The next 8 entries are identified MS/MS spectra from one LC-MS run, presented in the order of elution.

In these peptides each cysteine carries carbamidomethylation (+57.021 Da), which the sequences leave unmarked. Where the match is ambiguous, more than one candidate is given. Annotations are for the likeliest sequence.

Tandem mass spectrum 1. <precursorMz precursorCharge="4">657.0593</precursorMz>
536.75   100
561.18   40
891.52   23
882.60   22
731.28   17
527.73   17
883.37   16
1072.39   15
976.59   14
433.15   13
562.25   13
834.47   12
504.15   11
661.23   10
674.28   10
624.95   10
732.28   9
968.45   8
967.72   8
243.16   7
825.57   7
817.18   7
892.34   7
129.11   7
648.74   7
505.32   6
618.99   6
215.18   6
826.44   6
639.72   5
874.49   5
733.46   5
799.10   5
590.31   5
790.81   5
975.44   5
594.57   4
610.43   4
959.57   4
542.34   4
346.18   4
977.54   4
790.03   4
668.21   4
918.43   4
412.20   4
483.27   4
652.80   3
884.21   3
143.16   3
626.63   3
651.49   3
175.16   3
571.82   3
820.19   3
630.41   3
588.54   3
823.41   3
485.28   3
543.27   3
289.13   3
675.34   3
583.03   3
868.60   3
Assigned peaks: y1 175.16 | y2 289.13 | y3 346.18 | y4 433.15 | y5 504.15 | y6 561.18 | y7 674.28 | y8 731.28 | b15^2 834.47 | b16^2 891.52 | b18^2 976.59 | b5-NH3 668.21 | y6 iso1 562.25 | y7 iso1 675.34 | y8 iso1 732.28
Matches: {"QQQHYGSATEHNTNANIGLGASGNR": 0.99}

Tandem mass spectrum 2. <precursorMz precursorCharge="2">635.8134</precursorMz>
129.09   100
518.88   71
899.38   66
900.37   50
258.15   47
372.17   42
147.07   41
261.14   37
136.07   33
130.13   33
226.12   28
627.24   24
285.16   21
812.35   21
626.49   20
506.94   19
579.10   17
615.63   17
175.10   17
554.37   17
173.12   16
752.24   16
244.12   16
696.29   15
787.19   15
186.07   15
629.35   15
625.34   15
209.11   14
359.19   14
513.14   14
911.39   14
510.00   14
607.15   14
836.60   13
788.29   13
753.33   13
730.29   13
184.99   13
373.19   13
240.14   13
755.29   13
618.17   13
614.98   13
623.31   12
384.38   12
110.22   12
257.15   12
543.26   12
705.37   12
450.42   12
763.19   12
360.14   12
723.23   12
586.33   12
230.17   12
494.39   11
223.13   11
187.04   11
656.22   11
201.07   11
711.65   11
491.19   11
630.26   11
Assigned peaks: y1 147.07 | y2 261.14 | y3 360.14 | y6 752.24 | y7 899.38 | y7^2 450.42 | y8^2 518.88 | b3 372.17 | b7 911.39 | y1-H2O 129.09 | y2-NH3 244.12 | b6-H2O 730.29 | a4 491.19 | b3 iso1 373.19
Matches: {"YAHFQTYVNK": 0.99}

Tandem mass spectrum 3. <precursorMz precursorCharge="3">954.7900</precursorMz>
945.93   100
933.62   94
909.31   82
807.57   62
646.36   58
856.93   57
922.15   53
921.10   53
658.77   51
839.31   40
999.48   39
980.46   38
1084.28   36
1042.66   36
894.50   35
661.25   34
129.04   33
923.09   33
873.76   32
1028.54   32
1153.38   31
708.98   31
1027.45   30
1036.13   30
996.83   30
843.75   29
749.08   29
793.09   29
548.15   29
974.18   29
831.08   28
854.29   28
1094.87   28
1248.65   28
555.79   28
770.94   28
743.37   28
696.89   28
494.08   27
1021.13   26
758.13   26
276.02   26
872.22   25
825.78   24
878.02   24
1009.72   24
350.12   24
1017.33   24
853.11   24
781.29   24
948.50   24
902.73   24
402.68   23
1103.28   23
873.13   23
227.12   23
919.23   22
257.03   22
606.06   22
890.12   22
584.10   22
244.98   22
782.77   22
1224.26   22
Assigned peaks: y3 494.08 | b16^2 825.78 | y17-H2O^2 831.08 | b9-H2O 854.29
Matches: {"SSVKSPAQSSPQHSLESGM[+15.9949]GAGAGGGYRR": 0.90}

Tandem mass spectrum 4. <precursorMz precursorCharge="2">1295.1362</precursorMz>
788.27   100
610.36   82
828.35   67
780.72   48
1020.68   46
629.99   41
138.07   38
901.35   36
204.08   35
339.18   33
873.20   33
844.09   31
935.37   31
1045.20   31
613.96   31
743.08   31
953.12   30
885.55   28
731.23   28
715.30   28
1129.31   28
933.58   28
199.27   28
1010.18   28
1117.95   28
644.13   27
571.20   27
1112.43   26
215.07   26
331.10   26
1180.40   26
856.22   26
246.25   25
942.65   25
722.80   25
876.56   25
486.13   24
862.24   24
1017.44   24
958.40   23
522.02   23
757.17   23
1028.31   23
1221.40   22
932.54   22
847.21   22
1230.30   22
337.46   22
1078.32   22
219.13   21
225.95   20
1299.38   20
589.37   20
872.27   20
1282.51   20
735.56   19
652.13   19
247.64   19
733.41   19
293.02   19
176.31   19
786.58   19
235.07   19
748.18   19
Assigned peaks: y6 731.23 | y7 788.27 | y8 901.35 | y18^2 1045.20 | b2 293.02 | b5 629.99 | b6 743.08 | b7 856.22 | b9 1112.43 | a6 715.30
Matches: {"YEAHELLQQNAIYDIGQQTQAR": 0.90}

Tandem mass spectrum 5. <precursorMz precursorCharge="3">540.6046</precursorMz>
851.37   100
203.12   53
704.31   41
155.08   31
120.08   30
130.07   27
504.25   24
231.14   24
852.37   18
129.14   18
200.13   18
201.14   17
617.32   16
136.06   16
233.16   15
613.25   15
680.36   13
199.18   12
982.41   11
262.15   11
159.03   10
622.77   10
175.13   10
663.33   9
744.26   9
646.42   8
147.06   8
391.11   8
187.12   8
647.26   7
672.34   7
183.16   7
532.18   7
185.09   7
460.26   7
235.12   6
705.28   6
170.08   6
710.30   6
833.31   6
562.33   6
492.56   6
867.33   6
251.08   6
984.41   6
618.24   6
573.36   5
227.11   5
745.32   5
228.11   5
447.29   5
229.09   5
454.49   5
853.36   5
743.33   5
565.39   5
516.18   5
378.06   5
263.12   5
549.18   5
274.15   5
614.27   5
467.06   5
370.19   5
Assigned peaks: y1 175.13 | y2 274.15 | y4 460.26 | y5 573.36 | y6 710.30 | y8 984.41 | y9^2 549.18 | y10^2 622.77 | y11^2 680.36 | b4^2 262.15 | a2 233.16 | F immonium 120.08
Matches: {"FIDFICNHLGEVR": 0.90}

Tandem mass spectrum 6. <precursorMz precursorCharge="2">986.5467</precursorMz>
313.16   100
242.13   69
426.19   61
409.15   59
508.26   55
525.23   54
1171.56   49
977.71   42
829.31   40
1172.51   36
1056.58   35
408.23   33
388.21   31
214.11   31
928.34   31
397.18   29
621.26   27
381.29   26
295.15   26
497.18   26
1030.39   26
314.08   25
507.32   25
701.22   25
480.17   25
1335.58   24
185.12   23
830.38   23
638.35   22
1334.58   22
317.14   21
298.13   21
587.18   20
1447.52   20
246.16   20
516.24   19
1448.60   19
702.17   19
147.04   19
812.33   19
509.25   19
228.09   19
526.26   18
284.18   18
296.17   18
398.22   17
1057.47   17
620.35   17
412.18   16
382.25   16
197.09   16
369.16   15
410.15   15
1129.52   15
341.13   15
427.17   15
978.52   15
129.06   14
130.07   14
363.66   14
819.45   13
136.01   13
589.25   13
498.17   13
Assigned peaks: y1 147.04 | y2 246.16 | y3 317.14 | y4 388.21 | y5 516.24 | y6 587.18 | y7 701.22 | y8 829.31 | y9 928.34 | y10 1056.58 | y11 1171.56 | y12 1334.58 | b2 242.13 | b3 313.16 | b4 426.19 | b5 525.23 | b6 638.35 | y1-H2O 129.06 | y2-H2O 228.09 | y8-NH3 812.33 | b3-H2O 295.15 | b4-H2O 408.23 | b4-NH3 409.15 | b5-H2O 507.32 | b5-NH3 508.26 | b6-H2O 620.35 | b6-NH3 621.26 | a2 214.11 | precursor-H2O^2 977.71 | Y immonium 136.01 | b4-NH3 iso1 410.15 | b4 iso1 427.17 | b5-NH3 iso1 509.25 | b5 iso1 526.26 | y8 iso1 830.38 | y10 iso1 1057.47 | y11 iso1 1172.51
Matches: {"QLALVLYDQVQNAQAAVK": 0.99}

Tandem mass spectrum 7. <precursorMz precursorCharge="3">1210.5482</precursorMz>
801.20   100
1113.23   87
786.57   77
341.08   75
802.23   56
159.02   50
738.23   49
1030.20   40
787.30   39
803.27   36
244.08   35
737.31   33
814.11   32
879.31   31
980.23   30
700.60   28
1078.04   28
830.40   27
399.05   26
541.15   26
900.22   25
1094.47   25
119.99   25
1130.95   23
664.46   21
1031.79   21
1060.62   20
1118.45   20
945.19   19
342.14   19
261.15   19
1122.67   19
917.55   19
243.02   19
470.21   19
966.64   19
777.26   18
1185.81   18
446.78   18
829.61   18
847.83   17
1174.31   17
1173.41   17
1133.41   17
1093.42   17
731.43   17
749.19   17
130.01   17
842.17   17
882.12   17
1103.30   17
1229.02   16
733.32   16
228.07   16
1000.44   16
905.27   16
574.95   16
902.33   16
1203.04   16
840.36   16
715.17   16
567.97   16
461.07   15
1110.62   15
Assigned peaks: y2 244.08 | y3 341.08 | y4 470.21 | y7 801.20 | y8 900.22 | y11 1173.41 | y15^2 786.57 | y16^2 829.61 | b2 243.02 | b9 980.23 | b10 1093.42 | b18^2 1030.20 | b22^2 1229.02 | y1-NH3 130.01 | F immonium 119.99 | W immonium 159.02 | y7 iso1 802.23
Matches: {"IEDADVTHVLVEGFMEWSPEGDGSEVPSM[+15.9949]EPPK": 0.90}

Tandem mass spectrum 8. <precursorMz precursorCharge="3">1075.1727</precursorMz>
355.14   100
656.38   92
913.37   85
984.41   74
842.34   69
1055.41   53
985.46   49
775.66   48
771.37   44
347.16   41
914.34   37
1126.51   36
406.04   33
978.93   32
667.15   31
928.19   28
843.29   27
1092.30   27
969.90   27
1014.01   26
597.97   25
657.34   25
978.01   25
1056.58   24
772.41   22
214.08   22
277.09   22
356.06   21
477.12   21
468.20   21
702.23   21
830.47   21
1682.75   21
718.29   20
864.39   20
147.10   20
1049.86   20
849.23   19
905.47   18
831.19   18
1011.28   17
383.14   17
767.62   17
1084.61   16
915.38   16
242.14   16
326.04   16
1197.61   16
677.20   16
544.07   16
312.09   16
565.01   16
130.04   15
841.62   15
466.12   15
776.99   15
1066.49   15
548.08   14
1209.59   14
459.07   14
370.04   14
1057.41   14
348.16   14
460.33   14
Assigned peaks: y1 147.10 | y3 347.16 | y4 460.33 | y6 656.38 | y7 771.37 | y8 842.34 | y9 913.37 | y10 984.41 | y11 1055.41 | y12 1126.51 | y13 1197.61 | y21^2 1066.49 | b5 544.07 | b7 702.23 | b10 1092.30 | b14^2 775.66 | b15^2 849.23 | b18^2 1014.01 | b19^2 1049.86 | y1-NH3 130.04 | y2-H2O 242.14 | b9-NH3 928.19 | y6 iso1 657.34 | y7 iso1 772.41 | y8 iso1 843.29 | y9 iso1 914.34 | y10 iso1 985.46 | y11 iso1 1056.58
Matches: {"MSPNNSANEFCANIFEEAAAAAAADPVISIK": 0.90}

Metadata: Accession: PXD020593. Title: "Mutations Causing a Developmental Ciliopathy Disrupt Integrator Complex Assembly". The study's record names Drosophila melanogaster and Homo sapiens. Enzyme: trypsin. Spectra from Orbitrap Fusion. Fragments were measured at unit resolution, so match them within 0.5 m/z.